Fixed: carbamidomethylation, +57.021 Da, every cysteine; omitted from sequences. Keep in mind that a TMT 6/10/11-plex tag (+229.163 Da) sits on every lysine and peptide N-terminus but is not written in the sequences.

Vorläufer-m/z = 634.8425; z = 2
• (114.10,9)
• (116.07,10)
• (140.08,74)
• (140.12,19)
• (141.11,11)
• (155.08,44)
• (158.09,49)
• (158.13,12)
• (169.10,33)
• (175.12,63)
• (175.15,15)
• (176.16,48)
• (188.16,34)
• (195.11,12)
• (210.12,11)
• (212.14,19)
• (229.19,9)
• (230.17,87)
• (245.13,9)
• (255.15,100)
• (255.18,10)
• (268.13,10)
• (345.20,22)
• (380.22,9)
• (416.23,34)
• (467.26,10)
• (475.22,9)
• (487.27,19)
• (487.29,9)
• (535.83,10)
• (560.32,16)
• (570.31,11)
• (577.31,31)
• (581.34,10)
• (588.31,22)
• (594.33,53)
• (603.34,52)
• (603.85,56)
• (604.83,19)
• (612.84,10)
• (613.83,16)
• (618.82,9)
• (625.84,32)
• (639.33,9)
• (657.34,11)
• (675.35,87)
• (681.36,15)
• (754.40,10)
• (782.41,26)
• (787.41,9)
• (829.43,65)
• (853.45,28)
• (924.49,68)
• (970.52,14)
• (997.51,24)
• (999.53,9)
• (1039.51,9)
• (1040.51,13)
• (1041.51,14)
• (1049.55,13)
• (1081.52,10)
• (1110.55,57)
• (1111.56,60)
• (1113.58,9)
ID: DAATSPGPAPR (prob. 0.99)
Modified residues: only the fixed ones
Calculated mass: 1267.6724 Da
Mass error: -1.5 ppm
Intensity explained: 55%
Bonds covered: 8 of 10
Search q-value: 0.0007
Fragment annotation: 155.08 internal-PG, 158.09 y1-NH3, 169.10 internal-PA, 175.12 y1, 230.17 cleaved tag, 255.15 y2-NH3, 345.20 b1, 416.23 b2, 487.27 b3, 570.31 b4-H2O, 577.31 y6-NH3, 588.31 b4, 594.33 y6, 625.84 prec-H2O++, 657.34 b5-H2O, 675.35 b5, 681.36 y7, 754.40 b6-H2O, 782.41 y8, 829.43 b7, 853.45 y9, 924.49 y10, 997.51 b9

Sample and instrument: Experimental condition: organism: Haematococcus pluvialis; material: extracellular vesicles from culture medium; treatment: high light (350 µmol/m2/s) and sodium acetate (45 mM) stress; extract: exosome protein extraction kit, tryptic peptides; method: TMT labelling, HPLC fractionation, LC-MS/MS. The protein sample was treated with trypsin for digestion.